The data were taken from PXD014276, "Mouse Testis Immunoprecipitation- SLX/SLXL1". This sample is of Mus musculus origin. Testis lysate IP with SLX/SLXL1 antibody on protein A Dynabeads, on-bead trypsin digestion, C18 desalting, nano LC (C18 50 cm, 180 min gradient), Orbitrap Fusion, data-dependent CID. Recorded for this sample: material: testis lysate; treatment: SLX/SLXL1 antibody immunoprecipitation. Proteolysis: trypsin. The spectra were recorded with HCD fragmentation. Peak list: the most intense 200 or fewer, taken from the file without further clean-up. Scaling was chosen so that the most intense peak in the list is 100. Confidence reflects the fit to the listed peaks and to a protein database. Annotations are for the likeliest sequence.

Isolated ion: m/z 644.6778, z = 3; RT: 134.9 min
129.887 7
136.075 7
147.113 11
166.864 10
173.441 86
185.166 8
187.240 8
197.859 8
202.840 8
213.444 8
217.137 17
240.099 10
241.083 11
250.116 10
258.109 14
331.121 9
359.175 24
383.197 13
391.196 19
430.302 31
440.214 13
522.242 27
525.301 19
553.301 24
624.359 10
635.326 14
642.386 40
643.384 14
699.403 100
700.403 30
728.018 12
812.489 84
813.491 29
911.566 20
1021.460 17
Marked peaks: 136.08: immonium Y | 147.11: y1 | 217.14: a2 | 240.10: EQ-H2O internal | 258.11: EQ internal | 359.18: b3 | 391.20: LNY internal | 430.30: y4 | 522.24: b4 | 635.33: b5 | 642.39: y6 | 643.38: y6 iso1 | 699.40: y7 | 700.40: y7 iso1 | 812.49: y8 | 813.49: y8 iso1 | 911.57: y9 | 1021.46: b8
Peptide: MLNYIEQEVIGPDGLIK (99%)
Formula: C87H142N20O27S | Backbone bonds with an ion: 9 of 16 | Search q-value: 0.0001 | From protein: Ropporin-1 (Ropn1, Q9ESG2) | Position in protein: 183-199 | Order taken from the database: M1-N3, E6-E8, P12-D13, G14-I16